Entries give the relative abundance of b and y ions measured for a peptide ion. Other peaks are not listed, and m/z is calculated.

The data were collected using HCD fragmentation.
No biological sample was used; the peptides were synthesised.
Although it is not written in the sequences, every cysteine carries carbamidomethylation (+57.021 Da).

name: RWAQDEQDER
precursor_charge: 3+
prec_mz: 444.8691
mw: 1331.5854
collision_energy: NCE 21
mz: [175.119,271.645,274.127,304.162,329.159,338.648,343.188,393.680,396.162,414.225,419.188,457.709,460.191,495.710,542.283,547.247,657.310,676.290,786.353,791.317]
h: [87,197,107,348,133,47,181,114,56,681,736,26,15,12,542,999,625,219,203,335]
label: ["y1","b4^2","y4^2","y2","b5^2","y5^2","b2","b6^2","y6^2","b3","y3","b7^2","y7^2","y8^2","b4","y4","b5","y5","b6","y6"]

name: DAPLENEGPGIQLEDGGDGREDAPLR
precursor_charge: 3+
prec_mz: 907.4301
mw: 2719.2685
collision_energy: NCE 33
mz: [175.119,284.124,385.256,397.208,456.293,457.246,526.251,571.781,629.295,693.816,750.358,814.387,913.485,947.966,976.477,1040.998,1098.020,1142.555,1162.541,1168.517,1219.083,1267.609]
h: [310,235,102,85,641,194,101,432,139,86,197,246,265,609,999,218,417,231,296,99,149,118]
label: ["y1","b3","y3","b4","y4","y8^2","b5","y11^2","y12^2","y13^2","y14^2","y15^2","y8","y18^2","y19^2","y20^2","y21^2","y11","y22^2","b23^2","y23^2","y24^2"]

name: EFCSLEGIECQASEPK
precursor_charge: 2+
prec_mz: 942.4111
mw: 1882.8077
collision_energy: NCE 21
mz: [244.166,373.208,437.149,460.240,524.181,531.277,637.265,659.336,766.308,804.356,819.367,823.329,936.413,948.409,1061.493,1065.456,1118.515,1247.557,1353.545,1360.641,1424.582,1447.673,1511.614,1640.657]
h: [729,152,124,179,78,94,198,38,325,272,322,72,302,973,141,124,999,627,29,136,29,145,31,86]
label: ["y2","y3","b3","y4","b4","y5","b5","y6","b6","y14^2","y7","b7","b8","y8","y9","b9","y10","y11","b11","y12","b12","y13","b13","b14"]

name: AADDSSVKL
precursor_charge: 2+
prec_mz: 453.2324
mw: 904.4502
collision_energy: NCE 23
mz: [132.102,143.081,258.108,260.197,359.265,373.135,382.195,387.685,417.714,446.297,460.167,533.329,547.199,646.268,648.356,763.383,774.363,834.420]
h: [58,401,84,131,23,44,19,18,51,49,19,121,16,43,171,999,34,205]
label: ["y1","b2","b3","y2","y3","b4","y7^2","b8^2","y8^2","y4","b5","y5","b6","b7","y6","y7","b8","y8"]

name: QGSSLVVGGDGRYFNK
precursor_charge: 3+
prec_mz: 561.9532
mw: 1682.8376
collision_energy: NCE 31
mz: [131.081,147.113,186.087,261.156,273.119,392.709,478.733,507.244,556.778,557.286,606.312,662.854,706.370,749.886,769.373,778.397,784.410,785.415,956.458,957.464,1013.480,1112.548]
h: [13,136,52,80,17,181,30,659,999,507,671,84,27,67,66,74,111,52,71,26,519,191]
label: ["y2^2","y1","b2","y2","b3","y6^2","y8^2","y9^2","y10^2","b12^2","y11^2","y12^2","y13^2","y14^2","b15^2","y15^2","y6","b9","y8","b11","y9","y10"]

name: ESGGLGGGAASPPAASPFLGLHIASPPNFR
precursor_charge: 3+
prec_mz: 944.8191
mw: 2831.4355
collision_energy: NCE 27
mz: [175.119,217.082,274.103,331.125,444.209,501.230,519.778,533.283,558.252,604.830,615.273,630.336,661.372,686.310,717.368,757.348,783.433,788.405,826.949,844.380,862.468,897.986,901.489,941.432,946.513,966.484,995.039,1023.026,1038.548,1038.555,1058.545,1074.073,1102.061,1109.592,1138.103,1151.632,1166.614,1180.559,1195.124,1208.653,1267.591,1321.738,1468.806,1565.859,1652.891,1723.928,1892.018,1989.070]
h: [8,4,2,20,33,13,11,5,13,8,19,77,5,46,42,53,45,52,38,79,24,14,29,4,77,5,999,5,306,306,4,131,4,46,41,10,45,5,96,24,3,6,5,30,14,3,8,4]
label: ["y1","b2","b3","b4","b5","b6","y9^2","y4","b7","y11^2","b8","y5","y12^2","b9","y6","b10","y14^2","y7","y15^2","b11","y16^2","y17^2","y8","b12","y18^2","b22^2","y19^2","b23^2","y9","y20^2","b24^2","y21^2","b25^2","y22^2","y23^2","y10","y24^2","b15","y25^2","y11","b16","y12","y13","y14","y15","y16","y18","y19"]